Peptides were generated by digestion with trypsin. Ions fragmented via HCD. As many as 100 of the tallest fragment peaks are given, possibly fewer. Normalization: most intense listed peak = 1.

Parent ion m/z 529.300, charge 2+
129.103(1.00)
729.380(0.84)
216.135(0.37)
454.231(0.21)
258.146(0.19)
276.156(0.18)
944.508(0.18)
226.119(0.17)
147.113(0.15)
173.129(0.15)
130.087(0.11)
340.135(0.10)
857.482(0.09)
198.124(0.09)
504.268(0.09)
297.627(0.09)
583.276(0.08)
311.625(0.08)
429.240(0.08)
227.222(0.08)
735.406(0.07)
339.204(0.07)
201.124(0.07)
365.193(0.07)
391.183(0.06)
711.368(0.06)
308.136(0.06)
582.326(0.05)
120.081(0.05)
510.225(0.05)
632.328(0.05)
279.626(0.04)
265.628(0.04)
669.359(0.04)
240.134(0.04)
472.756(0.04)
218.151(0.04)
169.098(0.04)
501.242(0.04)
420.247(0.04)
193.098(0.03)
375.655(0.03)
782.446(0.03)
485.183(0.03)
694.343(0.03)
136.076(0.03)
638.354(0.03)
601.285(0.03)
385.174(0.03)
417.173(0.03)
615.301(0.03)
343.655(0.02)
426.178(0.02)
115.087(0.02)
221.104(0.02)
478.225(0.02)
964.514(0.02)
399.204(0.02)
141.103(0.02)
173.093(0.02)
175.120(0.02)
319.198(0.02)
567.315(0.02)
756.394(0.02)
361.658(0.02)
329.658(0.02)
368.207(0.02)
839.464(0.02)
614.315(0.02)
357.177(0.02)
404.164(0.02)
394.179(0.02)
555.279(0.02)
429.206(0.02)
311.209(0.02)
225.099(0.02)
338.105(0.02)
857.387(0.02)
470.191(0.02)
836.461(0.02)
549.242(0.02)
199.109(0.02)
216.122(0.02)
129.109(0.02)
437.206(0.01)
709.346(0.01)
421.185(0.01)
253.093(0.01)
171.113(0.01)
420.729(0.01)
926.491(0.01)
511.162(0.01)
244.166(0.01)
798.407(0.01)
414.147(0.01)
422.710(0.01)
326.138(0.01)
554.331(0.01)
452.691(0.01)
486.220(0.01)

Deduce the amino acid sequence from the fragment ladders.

The 2+ precursor at m/z 529.300 corresponds to a neutral mass of 1056.585 Da.

Reading from the C-terminal end, the y series starts at water plus a proton (19.018):
y1 147.113: +128.095 = K
y2 276.156: +129.043 = E
y3 391.183: +115.027 = D
y4 504.268: +113.085 = L/I
y5 632.328: +128.060 = Q
y6 729.380: +97.052 = P
y7 857.482: +128.102 = K
y8 944.508: +87.026 = S
Last y -> MH+ (whole peptide): 113.08 = L/I

b fragments, read from the N-terminus, starting with one proton (1.007):
b2 201.124: +200.117 = a gap that fits L/I + S, or T + V (order open)
b? 554.331: +353.207 = an unread stretch
b? 782.446: +228.115 = a gap that fits D + L/I, or E + V (order open)
(MH+ - H2O) less the final b ion: 257.14 = a gap that fits A + W, or E + K, or R + T (order open)

Matched peptide: ISKPQIDEK. Calculated mass: 1056.582 Da. Telling L from I takes more than these masses.

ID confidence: confident
Peak assignments:
mz,ion
129.103,y1-H2O
729.380,y6
454.231,internal PQID
258.146,y2-H2O
276.156,y2
944.508,y8
147.113,y1
173.129,a2
130.087,y1-NH3
857.482,y7
504.268,y4
583.276,internal PQIDE
429.240,y7 2+
339.204,internal PQI
201.124,b2
365.193,y6 2+
391.183,y3
711.368,y6-H2O
632.328,y5
472.756,y8 2+
782.446,b7
615.301,y5-NH3
839.464,y7-H2O
614.315,y5-H2O
357.177,internal QID
311.209,b3-H2O
420.729,y7-NH3 2+
926.491,y8-H2O
554.331,b5
486.220,internal QIDE
Probable second peptide in the scan: HM(ox)EAHGATPAFTTAK (3+), giving y2 218.151, y3 319.198, b3 414.147, y4 420.247, b4 485.183, y5 567.315, y6 638.354, y7 735.406, y10 964.514